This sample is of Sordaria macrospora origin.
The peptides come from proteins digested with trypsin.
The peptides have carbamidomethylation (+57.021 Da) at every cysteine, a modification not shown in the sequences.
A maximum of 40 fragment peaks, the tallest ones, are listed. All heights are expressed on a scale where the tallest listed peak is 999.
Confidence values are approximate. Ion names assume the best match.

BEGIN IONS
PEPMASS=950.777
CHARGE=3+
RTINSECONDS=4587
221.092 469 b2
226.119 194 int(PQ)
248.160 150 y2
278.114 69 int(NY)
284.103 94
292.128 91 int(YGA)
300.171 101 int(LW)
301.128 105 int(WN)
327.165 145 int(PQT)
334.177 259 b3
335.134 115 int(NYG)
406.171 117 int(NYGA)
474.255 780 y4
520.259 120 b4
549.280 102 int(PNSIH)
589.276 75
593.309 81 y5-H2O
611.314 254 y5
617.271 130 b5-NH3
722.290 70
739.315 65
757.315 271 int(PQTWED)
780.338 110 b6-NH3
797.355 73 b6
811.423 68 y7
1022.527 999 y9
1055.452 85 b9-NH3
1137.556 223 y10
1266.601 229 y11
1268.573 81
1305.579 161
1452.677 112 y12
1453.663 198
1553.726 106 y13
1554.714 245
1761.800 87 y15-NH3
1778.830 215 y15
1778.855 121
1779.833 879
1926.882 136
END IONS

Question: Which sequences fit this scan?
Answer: GYLWNYGAFPQTWEDPNSIHPETK - 0.99